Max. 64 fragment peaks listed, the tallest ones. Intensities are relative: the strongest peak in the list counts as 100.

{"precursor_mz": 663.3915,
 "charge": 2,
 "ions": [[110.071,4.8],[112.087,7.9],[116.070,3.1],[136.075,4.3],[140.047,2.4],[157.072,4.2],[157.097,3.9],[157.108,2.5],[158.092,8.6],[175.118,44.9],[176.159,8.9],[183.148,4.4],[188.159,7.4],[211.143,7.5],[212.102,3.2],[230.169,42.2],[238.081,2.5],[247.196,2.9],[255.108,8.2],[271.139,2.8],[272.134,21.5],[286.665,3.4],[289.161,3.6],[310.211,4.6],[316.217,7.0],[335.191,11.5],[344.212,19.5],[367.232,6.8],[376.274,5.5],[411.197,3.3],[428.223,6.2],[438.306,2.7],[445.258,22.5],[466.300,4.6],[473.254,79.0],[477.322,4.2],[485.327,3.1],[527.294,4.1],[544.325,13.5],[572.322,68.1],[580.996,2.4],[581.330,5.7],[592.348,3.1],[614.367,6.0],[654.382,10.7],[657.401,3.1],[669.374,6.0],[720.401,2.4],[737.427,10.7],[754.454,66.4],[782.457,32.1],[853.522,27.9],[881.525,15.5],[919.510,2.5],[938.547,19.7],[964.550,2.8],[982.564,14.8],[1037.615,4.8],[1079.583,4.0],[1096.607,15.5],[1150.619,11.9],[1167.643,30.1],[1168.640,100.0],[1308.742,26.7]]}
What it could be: {"(+229.16)-NEVPLVGVNR": "high, 99%"}
Molecular formula: C55[13C]4H101N16[15N]O17 | Bond coverage: 9 of 9 | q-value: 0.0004 | Taxon: Nematostella vectensis | Observed mass: 1324.768 Da
Ion assignments: 473.254 b2, 572.322 b3, 754.454 y7, 175.118 y1, 230.169 intact tag, 782.457 b5, 853.522 y8, 272.134 y2-NH3, 938.547 b7, 344.212 b1, 881.525 b6, 982.564 y9, 737.427 y7-NH3, 654.382 precursor-H2O^2+, 158.092 y1-NH3, 112.087 R-NH3 immonium, 211.143 int. PL, 316.217 a1, 367.232 int. PLVG, 428.223 y4-NH3, 669.374 b4, 1037.615 b8, 310.211 int. VPL, 466.300 int. PLVGV, 183.148 int. PL-CO, 527.294 y5-NH3, 157.097 int. VG, 289.161 y2, 657.401 y6, 271.139 int. GVN, 964.550 y9-H2O, 157.108 y1-H2O

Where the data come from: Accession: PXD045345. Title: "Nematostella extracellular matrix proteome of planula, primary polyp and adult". Organism of origin: Nematostella vectensis. Sample conditions: material: decellularized mesoglea (extracellular matrix). The protease here was trypsin. Instrument for these spectra: Q Exactive.